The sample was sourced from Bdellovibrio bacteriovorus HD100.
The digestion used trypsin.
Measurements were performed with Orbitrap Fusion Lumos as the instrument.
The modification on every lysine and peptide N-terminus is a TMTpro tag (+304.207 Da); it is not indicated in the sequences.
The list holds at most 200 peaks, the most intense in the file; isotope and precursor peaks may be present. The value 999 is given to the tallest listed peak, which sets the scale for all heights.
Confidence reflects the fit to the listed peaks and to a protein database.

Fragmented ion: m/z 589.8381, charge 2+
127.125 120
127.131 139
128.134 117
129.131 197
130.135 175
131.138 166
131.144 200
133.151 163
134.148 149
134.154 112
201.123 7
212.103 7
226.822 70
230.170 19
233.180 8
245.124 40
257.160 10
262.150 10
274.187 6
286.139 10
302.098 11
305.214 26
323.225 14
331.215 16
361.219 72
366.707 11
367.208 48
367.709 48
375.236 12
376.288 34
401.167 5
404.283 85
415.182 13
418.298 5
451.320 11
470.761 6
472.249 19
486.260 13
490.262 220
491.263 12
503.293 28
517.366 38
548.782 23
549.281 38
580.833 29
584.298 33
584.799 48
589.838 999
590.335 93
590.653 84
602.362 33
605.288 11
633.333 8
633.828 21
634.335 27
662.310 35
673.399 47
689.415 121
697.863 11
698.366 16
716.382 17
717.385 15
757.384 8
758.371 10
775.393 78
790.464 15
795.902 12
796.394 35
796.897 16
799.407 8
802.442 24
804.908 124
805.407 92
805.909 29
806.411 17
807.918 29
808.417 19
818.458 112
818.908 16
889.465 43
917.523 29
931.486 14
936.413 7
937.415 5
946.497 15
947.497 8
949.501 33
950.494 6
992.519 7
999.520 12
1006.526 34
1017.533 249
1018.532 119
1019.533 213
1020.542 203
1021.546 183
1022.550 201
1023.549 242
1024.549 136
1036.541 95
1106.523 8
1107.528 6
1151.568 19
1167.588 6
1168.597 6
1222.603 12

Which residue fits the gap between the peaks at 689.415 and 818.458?
The gap is 129.043, which matches glutamate (E), residue mass 129.043.

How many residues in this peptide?
Peptide length = 8 residues.

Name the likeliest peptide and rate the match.
VLGDEVSR (confidence 99%)

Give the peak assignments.
ion	m/z
y2	262.150
y3	361.219
y4	490.262
y5	605.288
y6	662.310
y7	775.393
b1	404.283
b2	517.366
b4	689.415
b5	818.458
b6	917.523
y2-NH3	245.124
y4-H2O	472.249
y7-H2O	757.384
y7-NH3	758.371
a1	376.288
a5	790.464
p-H2O(2+)	580.833
p(2+)	589.838
int(LGD)	286.139
int(GDE)	302.098
int(GDEV)	401.167
int(LGDE)	415.182
cleaved tag	305.214
tag reporter	127.125
tag reporter	127.131
tag reporter	128.134
tag reporter	129.131
tag reporter	130.135
tag reporter	131.138
tag reporter	131.144
tag reporter	133.151
tag reporter	134.148
tag reporter	134.154
y4 13C	491.263
p(2+) 13C	590.335
Apparently also in the isolation window: RSADFSEAVQTVR [z=3] - y2 274.187, y3 375.236, y4 503.293, y5 602.362, y6 673.399, y7 802.442, y9 1036.541, y10 1151.568, b8 1168.597, y11 1222.603